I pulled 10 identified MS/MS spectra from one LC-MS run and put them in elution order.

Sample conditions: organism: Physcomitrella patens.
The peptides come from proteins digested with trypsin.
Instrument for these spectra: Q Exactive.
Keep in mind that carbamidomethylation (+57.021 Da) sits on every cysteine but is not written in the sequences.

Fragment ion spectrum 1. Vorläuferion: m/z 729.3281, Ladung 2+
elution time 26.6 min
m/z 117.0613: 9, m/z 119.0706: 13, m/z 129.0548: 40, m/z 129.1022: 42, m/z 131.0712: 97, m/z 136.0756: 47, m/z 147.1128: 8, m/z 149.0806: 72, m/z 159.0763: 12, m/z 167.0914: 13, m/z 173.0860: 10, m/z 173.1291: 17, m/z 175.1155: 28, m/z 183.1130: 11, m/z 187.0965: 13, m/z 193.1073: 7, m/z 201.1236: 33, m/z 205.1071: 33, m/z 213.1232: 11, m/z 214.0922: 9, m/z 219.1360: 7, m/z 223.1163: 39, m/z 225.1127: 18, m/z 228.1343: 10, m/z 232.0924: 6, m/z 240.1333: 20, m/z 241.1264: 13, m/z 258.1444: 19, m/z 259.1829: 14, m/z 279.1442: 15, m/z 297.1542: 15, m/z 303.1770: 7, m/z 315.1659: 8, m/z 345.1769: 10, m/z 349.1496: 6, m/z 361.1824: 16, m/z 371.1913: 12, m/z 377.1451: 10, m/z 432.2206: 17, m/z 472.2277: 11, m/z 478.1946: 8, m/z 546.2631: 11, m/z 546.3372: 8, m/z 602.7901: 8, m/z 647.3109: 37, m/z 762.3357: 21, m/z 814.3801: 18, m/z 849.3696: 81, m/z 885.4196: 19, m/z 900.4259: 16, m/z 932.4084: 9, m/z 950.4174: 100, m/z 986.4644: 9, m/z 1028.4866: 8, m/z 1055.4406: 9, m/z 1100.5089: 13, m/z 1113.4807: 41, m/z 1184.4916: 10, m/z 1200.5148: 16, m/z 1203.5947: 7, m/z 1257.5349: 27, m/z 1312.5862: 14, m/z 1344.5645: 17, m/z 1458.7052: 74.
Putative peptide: LSGSYTSDTNAGRE 0.99
Calculated mass: 1456.6430 Da
Fragment assignments:
  361.1824 y3
  432.2206 y4
  546.2631 y5
  647.3109 y6
  762.3357 y7
  849.3696 y8
  950.4174 y9
  1113.4807 y10
  1200.5148 y11
  1257.5349 y12
  1344.5645 y13
  201.1236 b2
  258.1444 b3
  345.1769 b4
  932.4084 y9-H2O
  183.1130 b2-H2O
  240.1333 b3-H2O
  173.1291 a2
  232.0924 internal SGS
  136.0756 Imm-Y
Probable second peptide in the scan: SAVVNTAGGNNPEAR (2+), giving b2 159.0763, y8 814.3801, y9 885.4196, y10 986.4644, y11 1100.5089

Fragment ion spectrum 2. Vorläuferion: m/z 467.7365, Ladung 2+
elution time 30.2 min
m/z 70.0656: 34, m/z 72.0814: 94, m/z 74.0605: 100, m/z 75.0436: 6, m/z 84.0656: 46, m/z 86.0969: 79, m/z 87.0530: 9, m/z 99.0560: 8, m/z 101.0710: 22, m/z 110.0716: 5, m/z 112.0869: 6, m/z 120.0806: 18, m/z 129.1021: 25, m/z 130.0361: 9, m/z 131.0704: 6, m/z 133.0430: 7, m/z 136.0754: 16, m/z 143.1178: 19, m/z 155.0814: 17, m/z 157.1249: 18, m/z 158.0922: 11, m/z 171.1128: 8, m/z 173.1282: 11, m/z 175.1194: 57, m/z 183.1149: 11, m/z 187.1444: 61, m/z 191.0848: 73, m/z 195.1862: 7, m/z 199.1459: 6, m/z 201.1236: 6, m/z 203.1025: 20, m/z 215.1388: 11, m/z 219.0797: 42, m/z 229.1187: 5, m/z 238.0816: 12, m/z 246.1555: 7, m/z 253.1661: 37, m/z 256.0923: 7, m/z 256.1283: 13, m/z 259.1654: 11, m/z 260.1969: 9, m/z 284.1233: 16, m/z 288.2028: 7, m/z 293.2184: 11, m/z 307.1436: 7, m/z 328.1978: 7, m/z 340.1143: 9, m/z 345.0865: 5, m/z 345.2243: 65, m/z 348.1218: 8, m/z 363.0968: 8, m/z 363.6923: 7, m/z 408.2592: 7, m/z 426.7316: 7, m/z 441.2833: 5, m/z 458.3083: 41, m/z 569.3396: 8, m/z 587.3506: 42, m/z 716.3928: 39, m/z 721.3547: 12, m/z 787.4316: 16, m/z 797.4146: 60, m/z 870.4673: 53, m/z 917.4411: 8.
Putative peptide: M[Oxidation]AEELGLR 0.99
Calculated mass: 933.4590 Da
Fragment assignments:
  175.1194 y1
  288.2028 y2
  345.2243 y3
  458.3083 y4
  587.3506 y5
  716.3928 y6
  787.4316 y7
  219.0797 b2
  348.1218 b3
  158.0922 y1-NH3
  328.1978 y3-NH3
  441.2833 y4-NH3
  569.3396 y5-H2O
  155.0814 b2-CH4SO
  284.1233 b3-CH4SO
  191.0848 a2
  86.0969 Imm-L/I
  112.0869 Imm-R-NH3

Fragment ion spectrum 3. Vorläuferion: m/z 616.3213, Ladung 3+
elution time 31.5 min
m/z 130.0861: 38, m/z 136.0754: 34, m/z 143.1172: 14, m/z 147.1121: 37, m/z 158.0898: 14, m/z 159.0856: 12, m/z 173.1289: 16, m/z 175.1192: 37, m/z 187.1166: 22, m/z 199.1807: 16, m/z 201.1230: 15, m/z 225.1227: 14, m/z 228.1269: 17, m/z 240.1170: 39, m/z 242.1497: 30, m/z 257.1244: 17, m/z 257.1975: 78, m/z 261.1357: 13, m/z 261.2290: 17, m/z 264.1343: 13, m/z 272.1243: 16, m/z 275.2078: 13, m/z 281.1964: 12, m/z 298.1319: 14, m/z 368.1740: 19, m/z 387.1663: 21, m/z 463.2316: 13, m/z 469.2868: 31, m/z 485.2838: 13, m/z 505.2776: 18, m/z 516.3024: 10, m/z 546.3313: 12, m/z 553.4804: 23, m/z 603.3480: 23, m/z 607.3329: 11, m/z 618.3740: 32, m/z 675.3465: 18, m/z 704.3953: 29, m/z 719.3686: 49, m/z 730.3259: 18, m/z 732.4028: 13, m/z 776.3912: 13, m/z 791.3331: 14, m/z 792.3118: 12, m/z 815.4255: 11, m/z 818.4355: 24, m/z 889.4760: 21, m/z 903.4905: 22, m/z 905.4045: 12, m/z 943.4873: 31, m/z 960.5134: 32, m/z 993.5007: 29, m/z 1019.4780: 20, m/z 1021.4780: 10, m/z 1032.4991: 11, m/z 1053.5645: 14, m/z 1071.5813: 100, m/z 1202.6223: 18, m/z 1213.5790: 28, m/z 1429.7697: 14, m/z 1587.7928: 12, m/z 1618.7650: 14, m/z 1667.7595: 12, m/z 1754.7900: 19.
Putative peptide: LQQQFMPAAQTGAAEKK 0.99
Calculated mass: 1845.9407 Da
Fragment assignments:
  147.1121 y1
  275.2078 y2
  546.3313 y5
  603.3480 y6
  704.3953 y7
  903.4905 y9
  1071.5813 y11
  1202.6223 y12
  675.3465 y13^2
  242.1497 b2
  130.0861 y1-NH3
  257.1975 y2-H2O
  815.4255 y8-NH3
  1053.5645 y11-H2O
  1587.7928 y15-H2O
  225.1227 b2-NH3
  272.1243 internal AAE

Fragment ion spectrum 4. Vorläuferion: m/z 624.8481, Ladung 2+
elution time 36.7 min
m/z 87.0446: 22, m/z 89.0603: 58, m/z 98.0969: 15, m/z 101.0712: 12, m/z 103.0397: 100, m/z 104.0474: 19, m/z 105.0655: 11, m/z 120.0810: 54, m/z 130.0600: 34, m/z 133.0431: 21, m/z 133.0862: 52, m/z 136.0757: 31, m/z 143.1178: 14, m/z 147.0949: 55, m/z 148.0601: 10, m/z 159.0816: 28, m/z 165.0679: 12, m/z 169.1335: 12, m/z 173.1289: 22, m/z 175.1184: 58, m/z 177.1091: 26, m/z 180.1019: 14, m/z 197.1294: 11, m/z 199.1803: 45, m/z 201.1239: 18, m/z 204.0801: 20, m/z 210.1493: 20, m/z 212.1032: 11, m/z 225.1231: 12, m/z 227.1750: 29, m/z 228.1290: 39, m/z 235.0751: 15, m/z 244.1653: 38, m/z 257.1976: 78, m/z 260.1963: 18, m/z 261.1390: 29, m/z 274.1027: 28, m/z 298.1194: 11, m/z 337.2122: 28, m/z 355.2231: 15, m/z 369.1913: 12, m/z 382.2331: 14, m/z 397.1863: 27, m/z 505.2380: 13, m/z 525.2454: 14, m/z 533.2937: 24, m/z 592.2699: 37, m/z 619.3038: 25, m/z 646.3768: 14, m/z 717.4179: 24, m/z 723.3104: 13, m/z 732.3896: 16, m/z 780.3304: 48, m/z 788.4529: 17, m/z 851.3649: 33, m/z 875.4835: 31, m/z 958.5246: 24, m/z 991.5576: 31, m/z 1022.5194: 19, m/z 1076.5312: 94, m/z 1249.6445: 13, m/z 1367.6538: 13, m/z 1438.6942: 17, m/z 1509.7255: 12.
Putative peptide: ILM[Oxidation]SAALSADLK 0.90
Calculated mass: 1247.6795 Da
Fragment assignments:
  260.1963 y2
  533.2937 y5
  646.3768 y6
  717.4179 y7
  788.4529 y8
  875.4835 y9
  1022.5194 y10
  227.1750 b2
  958.5246 y10-CH4SO
  199.1803 a2

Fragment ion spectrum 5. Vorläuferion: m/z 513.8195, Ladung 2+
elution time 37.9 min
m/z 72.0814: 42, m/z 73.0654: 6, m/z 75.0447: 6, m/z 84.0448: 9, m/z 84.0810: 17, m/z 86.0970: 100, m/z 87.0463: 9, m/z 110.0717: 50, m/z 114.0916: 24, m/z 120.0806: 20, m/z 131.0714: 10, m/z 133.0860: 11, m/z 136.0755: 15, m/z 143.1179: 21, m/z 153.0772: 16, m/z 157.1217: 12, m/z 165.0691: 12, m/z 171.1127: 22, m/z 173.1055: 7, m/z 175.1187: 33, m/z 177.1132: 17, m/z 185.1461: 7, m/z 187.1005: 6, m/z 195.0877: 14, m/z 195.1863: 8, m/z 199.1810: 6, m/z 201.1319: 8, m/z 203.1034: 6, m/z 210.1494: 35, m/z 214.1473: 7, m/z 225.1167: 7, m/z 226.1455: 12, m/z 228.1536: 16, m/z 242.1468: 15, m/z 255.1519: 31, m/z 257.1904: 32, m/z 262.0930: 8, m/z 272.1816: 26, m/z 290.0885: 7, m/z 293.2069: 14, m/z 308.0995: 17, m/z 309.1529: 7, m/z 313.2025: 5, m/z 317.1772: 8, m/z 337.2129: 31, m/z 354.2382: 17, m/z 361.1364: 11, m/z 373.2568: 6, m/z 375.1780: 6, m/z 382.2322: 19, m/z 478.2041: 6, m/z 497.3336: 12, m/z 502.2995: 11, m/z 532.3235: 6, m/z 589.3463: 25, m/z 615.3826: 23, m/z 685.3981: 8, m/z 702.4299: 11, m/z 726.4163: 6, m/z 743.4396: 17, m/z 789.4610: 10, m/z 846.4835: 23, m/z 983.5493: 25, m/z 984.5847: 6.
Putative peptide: VAIQIEVVR 0.99
Calculated mass: 1025.6233 Da
Fragment assignments:
  175.1187 y1
  373.2568 y3
  502.2995 y4
  615.3826 y5
  743.4396 y6
  171.1127 b2
  726.4163 y6-NH3
  143.1179 a2
  72.0814 Imm-V
  84.0448 Imm-E-H2O
  86.0970 Imm-L/I

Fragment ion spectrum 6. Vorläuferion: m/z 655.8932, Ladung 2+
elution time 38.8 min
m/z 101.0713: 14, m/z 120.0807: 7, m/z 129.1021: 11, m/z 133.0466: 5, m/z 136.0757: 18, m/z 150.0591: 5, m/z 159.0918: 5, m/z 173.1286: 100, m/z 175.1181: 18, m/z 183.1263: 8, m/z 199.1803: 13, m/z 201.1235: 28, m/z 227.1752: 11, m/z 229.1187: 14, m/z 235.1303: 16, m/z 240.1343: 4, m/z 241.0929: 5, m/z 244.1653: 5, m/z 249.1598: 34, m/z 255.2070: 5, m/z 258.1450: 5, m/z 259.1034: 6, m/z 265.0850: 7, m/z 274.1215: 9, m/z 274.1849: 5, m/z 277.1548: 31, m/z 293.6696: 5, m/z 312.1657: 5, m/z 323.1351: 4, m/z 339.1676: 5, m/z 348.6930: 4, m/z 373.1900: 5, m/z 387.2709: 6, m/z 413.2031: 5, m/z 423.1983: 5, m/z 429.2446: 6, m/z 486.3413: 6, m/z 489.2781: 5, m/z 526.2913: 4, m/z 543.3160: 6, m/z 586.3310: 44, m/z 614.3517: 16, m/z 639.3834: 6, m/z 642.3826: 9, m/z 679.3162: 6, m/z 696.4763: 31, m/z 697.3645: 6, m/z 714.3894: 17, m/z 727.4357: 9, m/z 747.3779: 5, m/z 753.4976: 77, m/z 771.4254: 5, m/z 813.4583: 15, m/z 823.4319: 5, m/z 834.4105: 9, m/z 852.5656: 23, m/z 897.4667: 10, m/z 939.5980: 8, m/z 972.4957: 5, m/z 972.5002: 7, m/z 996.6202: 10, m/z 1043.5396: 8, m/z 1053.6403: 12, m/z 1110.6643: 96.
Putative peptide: TVGGGSVGPIVIVR 0.99
Calculated mass: 1309.7718 Da
Fragment assignments:
  175.1181 y1
  274.1849 y2
  387.2709 y3
  486.3413 y4
  696.4763 y6
  753.4976 y7
  852.5656 y8
  939.5980 y9
  996.6202 y10
  1053.6403 y11
  1110.6643 y12
  201.1235 b2
  258.1450 b3
  240.1343 b3-H2O
  173.1286 a2
  259.1034 internal GGGS

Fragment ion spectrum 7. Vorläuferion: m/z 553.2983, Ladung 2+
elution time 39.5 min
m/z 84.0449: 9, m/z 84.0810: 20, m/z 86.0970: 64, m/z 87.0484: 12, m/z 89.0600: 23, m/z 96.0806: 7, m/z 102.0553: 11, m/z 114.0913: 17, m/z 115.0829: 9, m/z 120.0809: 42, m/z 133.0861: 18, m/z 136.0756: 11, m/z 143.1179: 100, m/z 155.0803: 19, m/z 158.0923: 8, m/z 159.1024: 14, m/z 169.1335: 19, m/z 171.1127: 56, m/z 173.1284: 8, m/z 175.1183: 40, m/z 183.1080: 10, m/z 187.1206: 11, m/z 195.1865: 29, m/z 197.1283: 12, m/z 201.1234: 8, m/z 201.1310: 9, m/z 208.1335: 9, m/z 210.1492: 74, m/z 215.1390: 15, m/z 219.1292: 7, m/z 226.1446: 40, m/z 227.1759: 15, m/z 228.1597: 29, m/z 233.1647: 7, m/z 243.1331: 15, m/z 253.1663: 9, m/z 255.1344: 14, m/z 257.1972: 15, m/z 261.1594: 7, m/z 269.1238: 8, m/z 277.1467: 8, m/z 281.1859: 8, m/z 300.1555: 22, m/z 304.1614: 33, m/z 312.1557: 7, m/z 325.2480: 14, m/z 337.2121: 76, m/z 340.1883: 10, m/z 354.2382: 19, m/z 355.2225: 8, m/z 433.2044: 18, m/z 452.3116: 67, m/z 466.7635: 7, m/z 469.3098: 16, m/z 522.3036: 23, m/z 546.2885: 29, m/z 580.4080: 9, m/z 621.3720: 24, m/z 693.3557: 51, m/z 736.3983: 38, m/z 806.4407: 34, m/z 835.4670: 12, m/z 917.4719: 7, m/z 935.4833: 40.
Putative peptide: AVELFLEER 0.99
Calculated mass: 1104.5815 Da
Fragment assignments:
  175.1183 y1
  304.1614 y2
  433.2044 y3
  546.2885 y4
  693.3557 y5
  806.4407 y6
  935.4833 y7
  171.1127 b2
  300.1555 b3
  158.0923 y1-NH3
  917.4719 y7-H2O
  143.1179 a2
  84.0449 Imm-E-H2O
  86.0970 Imm-L/I
  102.0553 Imm-E
  120.0809 Imm-F

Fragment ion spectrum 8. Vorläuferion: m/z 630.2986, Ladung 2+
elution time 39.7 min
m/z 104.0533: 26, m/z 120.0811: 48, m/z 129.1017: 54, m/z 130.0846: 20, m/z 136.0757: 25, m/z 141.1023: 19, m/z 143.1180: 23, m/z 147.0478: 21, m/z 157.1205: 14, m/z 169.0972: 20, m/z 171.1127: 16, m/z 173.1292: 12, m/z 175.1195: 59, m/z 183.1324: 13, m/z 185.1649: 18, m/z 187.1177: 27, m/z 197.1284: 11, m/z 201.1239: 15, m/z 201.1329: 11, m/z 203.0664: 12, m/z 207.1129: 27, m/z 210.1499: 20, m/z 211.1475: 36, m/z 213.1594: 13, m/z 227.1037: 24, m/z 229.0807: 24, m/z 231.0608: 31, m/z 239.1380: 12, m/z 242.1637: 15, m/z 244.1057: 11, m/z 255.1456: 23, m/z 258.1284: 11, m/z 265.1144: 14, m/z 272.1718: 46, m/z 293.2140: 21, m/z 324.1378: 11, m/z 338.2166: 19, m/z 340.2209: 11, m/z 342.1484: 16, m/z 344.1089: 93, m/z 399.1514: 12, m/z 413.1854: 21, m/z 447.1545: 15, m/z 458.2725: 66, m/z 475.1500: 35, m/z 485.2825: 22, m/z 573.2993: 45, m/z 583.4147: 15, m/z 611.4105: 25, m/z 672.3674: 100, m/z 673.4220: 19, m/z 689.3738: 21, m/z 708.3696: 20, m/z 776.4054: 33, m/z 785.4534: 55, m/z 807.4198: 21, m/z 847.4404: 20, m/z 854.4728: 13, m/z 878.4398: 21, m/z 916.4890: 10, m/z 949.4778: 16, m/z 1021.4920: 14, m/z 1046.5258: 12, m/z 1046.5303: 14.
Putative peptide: [Acetyl]-ADDMIVDSVPR 0.99
Calculated mass: 1258.5864 Da
Fragment assignments:
  175.1195 y1
  272.1718 y2
  458.2725 y4
  573.2993 y5
  672.3674 y6
  785.4534 y7
  916.4890 y8
  229.0807 b2
  344.1089 b3
  475.1500 b4
  255.1456 y2-NH3
  447.1545 a4
  104.0533 Imm-M

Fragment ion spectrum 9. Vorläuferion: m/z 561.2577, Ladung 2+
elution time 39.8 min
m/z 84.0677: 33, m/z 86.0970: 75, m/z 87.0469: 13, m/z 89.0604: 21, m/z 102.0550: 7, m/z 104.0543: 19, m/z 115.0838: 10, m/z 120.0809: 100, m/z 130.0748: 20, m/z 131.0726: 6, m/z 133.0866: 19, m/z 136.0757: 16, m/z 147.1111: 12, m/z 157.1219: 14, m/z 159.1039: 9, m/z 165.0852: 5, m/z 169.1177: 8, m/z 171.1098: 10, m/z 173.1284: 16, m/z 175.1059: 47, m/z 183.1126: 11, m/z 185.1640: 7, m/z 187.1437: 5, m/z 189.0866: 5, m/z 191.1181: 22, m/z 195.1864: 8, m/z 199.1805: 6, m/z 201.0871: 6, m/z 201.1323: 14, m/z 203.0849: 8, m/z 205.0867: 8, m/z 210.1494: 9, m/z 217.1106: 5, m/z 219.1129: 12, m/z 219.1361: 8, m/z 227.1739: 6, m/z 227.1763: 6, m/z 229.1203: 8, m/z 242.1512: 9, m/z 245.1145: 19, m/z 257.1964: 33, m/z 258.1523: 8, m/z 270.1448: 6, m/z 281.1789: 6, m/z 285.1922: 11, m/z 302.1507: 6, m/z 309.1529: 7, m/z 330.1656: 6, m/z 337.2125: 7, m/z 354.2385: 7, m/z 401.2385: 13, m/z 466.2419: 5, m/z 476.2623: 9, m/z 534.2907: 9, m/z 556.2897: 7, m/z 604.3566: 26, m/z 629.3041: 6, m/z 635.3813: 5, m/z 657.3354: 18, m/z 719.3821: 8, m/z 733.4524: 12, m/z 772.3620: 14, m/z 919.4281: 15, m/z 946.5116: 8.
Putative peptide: MAFDTYFAR 0.99
Calculated mass: 1120.5012 Da
Fragment assignments:
  556.2897 y4
  657.3354 y5
  772.3620 y6
  919.4281 y7
  203.0849 b2
  104.0543 Imm-M
  120.0809 Imm-F
  136.0757 Imm-Y

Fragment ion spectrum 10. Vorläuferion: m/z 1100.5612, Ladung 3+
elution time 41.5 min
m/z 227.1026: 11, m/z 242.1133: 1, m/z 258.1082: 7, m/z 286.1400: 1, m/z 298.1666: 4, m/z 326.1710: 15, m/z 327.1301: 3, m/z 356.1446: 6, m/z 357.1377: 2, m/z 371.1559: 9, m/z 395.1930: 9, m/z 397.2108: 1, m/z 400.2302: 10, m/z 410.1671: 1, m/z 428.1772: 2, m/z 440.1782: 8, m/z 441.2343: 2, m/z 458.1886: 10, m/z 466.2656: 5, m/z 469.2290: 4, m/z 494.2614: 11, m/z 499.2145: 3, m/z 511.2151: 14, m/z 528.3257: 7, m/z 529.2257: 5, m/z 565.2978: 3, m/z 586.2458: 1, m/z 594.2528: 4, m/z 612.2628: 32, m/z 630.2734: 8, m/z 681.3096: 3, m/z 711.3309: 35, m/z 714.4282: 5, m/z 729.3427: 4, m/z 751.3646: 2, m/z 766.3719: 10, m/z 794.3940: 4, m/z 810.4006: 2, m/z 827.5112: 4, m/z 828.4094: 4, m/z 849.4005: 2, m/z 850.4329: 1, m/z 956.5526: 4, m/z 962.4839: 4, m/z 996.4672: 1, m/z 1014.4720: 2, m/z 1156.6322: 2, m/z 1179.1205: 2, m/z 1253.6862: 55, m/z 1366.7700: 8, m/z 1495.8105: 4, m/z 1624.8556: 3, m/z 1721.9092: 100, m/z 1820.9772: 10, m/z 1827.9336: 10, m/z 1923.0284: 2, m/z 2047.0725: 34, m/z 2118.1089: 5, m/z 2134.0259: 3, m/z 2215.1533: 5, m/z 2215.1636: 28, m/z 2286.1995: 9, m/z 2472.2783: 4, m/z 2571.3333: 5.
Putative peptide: [Acetyl]-AAADSATVVDAAPAPEVPEEIPAEEISVKPQR 0.99
Calculated mass: 3298.6569 Da
Fragment assignments:
  400.2302 y3
  528.3257 y4
  714.4282 y6
  827.5112 y7
  956.5526 y8
  1156.6322 y10
  1253.6862 y11
  1366.7700 y12
  1495.8105 y13
  1624.8556 y14
  1721.9092 y15
  1820.9772 y16
  2047.0725 y18
  2118.1089 y19
  2215.1636 y20
  2286.1995 y21
  1179.1205 y22^2
  2472.2783 y23
  2571.3333 y24
  371.1559 b4
  458.1886 b5
  529.2257 b6
  630.2734 b7
  729.3427 b8
  828.4094 b9
  1014.4720 b11
  440.1782 b5-H2O
  511.2151 b6-H2O
  612.2628 b7-H2O
  711.3309 b8-H2O
  810.4006 b9-H2O
  996.4672 b11-H2O
  227.1026 internal PE
  258.1082 internal AAD
  286.1400 internal VDA
  326.1710 internal PEV
  356.1446 internal PEE
  395.1930 internal PAPE
  397.2108 internal APEV
  469.2290 internal PEEI
  494.2614 internal PAPEV
  681.3096 internal PEVPEE